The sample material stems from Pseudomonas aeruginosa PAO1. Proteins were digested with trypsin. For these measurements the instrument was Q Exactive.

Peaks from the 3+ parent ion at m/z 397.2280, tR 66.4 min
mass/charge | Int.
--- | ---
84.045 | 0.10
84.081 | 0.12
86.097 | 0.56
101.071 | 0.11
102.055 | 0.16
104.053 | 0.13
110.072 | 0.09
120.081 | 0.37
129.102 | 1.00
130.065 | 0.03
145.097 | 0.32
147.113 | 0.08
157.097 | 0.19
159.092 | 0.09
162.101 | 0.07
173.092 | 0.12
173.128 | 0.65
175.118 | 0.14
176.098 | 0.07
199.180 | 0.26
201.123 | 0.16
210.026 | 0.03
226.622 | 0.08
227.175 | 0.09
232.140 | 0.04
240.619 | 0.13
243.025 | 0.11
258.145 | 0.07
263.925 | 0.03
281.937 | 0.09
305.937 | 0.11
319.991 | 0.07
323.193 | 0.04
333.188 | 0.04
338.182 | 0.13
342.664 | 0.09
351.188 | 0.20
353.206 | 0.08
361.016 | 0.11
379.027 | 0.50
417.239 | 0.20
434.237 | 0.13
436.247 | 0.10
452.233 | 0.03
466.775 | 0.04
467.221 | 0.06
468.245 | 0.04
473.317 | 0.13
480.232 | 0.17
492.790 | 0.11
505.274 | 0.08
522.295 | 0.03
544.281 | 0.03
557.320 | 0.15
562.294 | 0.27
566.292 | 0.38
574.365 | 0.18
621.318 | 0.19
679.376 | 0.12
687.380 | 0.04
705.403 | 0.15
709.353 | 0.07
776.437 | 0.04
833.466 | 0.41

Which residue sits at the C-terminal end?
K, lysine.

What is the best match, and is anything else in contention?
GVTVGAMTGLRK
Probability: 0.99
Runners-up: none

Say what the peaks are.
84.081,imm K-NH3
86.097,imm L/I
104.053,imm M
129.102,a(2)
147.113,y(1)
157.097,b(2)
258.145,b(3)
353.206,y(6)++
417.239,y(8)++
466.775,y(9)++
473.317,y(4)
522.295,b(11)++
574.365,y(5)
705.403,y(6)
776.437,y(7)
833.466,y(8)

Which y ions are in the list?
y1, y4, y5, y6, y7, y8 and y9.